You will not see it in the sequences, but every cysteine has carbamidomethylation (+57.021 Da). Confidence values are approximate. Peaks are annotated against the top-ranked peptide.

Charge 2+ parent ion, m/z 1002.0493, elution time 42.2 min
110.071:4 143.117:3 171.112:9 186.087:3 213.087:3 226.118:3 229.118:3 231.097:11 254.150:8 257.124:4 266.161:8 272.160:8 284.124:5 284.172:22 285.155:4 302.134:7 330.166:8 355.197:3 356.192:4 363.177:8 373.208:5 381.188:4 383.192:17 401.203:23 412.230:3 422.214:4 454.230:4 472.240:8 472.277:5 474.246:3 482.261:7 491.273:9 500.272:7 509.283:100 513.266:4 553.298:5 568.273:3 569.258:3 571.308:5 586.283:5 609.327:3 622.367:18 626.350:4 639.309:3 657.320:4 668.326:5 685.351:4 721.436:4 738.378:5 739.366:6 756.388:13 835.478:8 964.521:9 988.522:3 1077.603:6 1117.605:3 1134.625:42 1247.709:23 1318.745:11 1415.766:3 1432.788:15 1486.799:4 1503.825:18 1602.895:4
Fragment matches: 110.071 imm H, 143.117 a2+, 171.112 b2+, 186.087 internal AN, 213.087 internal TE-H2O, 226.118 internal PQ, 229.118 internal EV, 231.097 internal TE, 254.150 b3-H2O+, 257.124 internal ANA, 266.161 y2-H2O+, 272.160 b3+, 284.124 internal ATE-H2O, 284.172 y2+, 285.155 internal VAN, 302.134 internal ATE, 330.166 internal TEV, 356.192 internal VANA, 363.177 internal PQH, 373.208 a4+, 383.192 b4-H2O+, 401.203 b4+, 412.230 y3+, 472.277 a5+, 482.261 b5-H2O+, 491.273 y4-H2O+, 500.272 b5+, 509.283 y4+, 553.298 b6-H2O+, 571.308 b6+, 622.367 y5+, 668.326 b7-NH3+, 685.351 b7+, 721.436 y6+, 738.378 b8-H2O+, 739.366 b8-NH3+, 756.388 b8+, 835.478 y7+, 964.521 y8+, 1077.603 y9+, 1117.605 y10-NH3+, 1134.625 y10+, 1247.709 y11+, 1318.745 y12+, 1415.766 y13-NH3+, 1432.788 y13+, 1486.799 y14-NH3+, 1503.825 y14+, 1602.895 y15+
Peptide matches:
1. VATEVANAIGLENVLPQHK, probability 0.99
Mods: none
Formula: C88H147N25O28
Precursor error: -0.3 ppm
Intensity explained: 90%
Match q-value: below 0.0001
Precursor neutral mass: 2002.084 Da
Residues the ladder does not order: V1-A2, H18-K19

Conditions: Species: Prevotella intermedia ATCC 25611 = DSM 20706. Sample conditions: strain: ATCC 25611; medium: brain-heart infusion and tryptic soy broth with hemin, vitamin K and cysteine; time: 24 h growth. The digestion used trypsin. The data come from Orbitrap Fusion Lumos.